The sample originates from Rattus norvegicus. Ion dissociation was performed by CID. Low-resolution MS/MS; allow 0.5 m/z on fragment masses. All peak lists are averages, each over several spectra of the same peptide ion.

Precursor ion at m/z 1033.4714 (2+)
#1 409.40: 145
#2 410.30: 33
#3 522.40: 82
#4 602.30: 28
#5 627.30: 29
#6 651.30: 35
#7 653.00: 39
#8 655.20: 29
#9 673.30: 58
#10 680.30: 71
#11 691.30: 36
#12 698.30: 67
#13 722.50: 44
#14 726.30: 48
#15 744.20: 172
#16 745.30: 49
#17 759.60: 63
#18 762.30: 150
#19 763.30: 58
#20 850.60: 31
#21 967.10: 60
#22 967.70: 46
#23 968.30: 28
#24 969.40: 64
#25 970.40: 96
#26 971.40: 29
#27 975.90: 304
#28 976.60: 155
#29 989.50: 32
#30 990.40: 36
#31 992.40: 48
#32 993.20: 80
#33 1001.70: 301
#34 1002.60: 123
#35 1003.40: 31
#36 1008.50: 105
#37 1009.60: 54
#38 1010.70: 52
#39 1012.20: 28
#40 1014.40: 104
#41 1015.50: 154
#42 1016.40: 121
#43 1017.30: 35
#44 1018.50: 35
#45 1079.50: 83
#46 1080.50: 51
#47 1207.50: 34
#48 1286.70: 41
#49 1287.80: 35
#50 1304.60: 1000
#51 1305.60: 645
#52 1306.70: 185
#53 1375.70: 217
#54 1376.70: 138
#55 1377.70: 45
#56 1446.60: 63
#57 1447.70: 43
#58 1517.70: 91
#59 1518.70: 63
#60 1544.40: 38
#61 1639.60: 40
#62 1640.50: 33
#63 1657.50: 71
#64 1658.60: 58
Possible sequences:
* DGM(+15.99)GGDAAAPGAAGTQAELPHR [high]
Mods: oxidation on M3
Chemical formula: C83H132N28O32S
Calculated monoisotopic mass: 2064.9283 Da
Matched intensity: 67%
Protein match: Protein ERGIC-53 (Lman1, Q62902)
Location: 31-52
Taxon: Rattus norvegicus
Ions assigned:
#1 409.40: 145 = y3
#2 410.30: 33 = y3 iso1
#3 522.40: 82 = y4
#4 602.30: 28 = b7-H2O
#5 627.30: 29 = n/a
#6 651.30: 35 = y5
#7 653.00: 39 = y13++
#8 655.20: 29 = n/a
#9 673.30: 58 = b8-H2O
#10 680.30: 71 = n/a
#11 691.30: 36 = b8
#12 698.30: 67 = n/a
#13 722.50: 44 = y6
#14 726.30: 48 = n/a
#15 744.20: 172 = b9-H2O
#16 745.30: 49 = b9-H2O iso1
#17 759.60: 63 = y16++
#18 762.30: 150 = b9
#19 763.30: 58 = b9 iso1
#20 850.60: 31 = y7
#21 967.10: 60 = n/a
#22 967.70: 46 = n/a
#23 968.30: 28 = n/a
#24 969.40: 64 = b12-H2O
#25 970.40: 96 = n/a
#26 971.40: 29 = n/a
#27 975.90: 304 = y21++
#28 976.60: 155 = n/a
#29 989.50: 32 = n/a
#30 990.40: 36 = y9-H2O
#31 992.40: 48 = n/a
#32 993.20: 80 = n/a
#33 1001.70: 301 = n/a
#34 1002.60: 123 = n/a
#35 1003.40: 31 = n/a
#36 1008.50: 105 = y9
#37 1009.60: 54 = y9 iso1
#38 1010.70: 52 = n/a
#39 1012.20: 28 = n/a
#40 1014.40: 104 = n/a
#41 1015.50: 154 = n/a
#42 1016.40: 121 = n/a
#43 1017.30: 35 = n/a
#44 1018.50: 35 = n/a
#45 1079.50: 83 = y10
#46 1080.50: 51 = y10 iso1
#47 1207.50: 34 = y12
#48 1286.70: 41 = y13-H2O
#49 1287.80: 35 = y13-H2O iso1
#50 1304.60: 1000 = y13
#51 1305.60: 645 = y13 iso1
#52 1306.70: 185 = n/a
#53 1375.70: 217 = y14
#54 1376.70: 138 = y14 iso1
#55 1377.70: 45 = n/a
#56 1446.60: 63 = y15
#57 1447.70: 43 = y15 iso1
#58 1517.70: 91 = y16
#59 1518.70: 63 = y16 iso1
#60 1544.40: 38 = n/a
#61 1639.60: 40 = b19-H2O
#62 1640.50: 33 = b19-H2O iso1
#63 1657.50: 71 = b19
#64 1658.60: 58 = b19 iso1